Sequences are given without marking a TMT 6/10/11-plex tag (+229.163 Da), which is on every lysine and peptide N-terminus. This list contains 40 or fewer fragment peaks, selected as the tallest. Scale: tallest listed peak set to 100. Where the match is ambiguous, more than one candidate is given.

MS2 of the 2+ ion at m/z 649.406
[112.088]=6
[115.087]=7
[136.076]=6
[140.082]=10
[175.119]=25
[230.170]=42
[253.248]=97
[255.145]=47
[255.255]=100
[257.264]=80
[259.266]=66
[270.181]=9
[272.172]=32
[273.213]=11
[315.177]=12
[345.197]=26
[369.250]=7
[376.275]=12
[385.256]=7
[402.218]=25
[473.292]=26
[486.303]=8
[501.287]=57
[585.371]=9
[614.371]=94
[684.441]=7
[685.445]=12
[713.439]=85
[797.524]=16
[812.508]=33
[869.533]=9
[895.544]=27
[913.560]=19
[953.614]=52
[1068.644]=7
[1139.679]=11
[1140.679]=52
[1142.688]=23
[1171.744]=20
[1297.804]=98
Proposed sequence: DGVLVVTIPR
Probability: 99%
Modifications: only the fixed ones | Molecular formula: C56[13C]4H105N14[15N]O16 | Calculated monoisotopic mass: 1296.7968 Da | Share of listed intensity explained: 60% | Protein match: SHSP domain-containing protein (KIW84_077034, A0A9D4VZS2) | Neutral mass: 1296.797 Da | Stretches of unproven order: none
Ion assignments:
- 112.088: imm(R-NH3)
- 175.119: y1+
- 230.170: cleaved tag
- 255.145: y2-NH3+
- 270.181: internal GVL
- 272.172: y2+
- 345.197: b1+
- 369.250: internal GVLV
- 385.256: y3+
- 402.218: b2+
- 473.292: a3+
- 486.303: y4+
- 501.287: b3+
- 585.371: y5+
- 614.371: b4+
- 684.441: y6+
- 685.445: a5+
- 713.439: b5+
- 797.524: y7+
- 812.508: b6+
- 895.544: b7-H2O+
- 913.560: b7+
- 953.614: y9+
- 1297.804: precursor+

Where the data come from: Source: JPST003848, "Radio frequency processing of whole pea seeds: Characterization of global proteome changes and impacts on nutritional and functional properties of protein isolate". Taxon: Lathyrus oleraceus subsp. oleraceus. The sample: material: seed protein isolate. Digestion protease: trypsin. The instrument used was Q Exactive.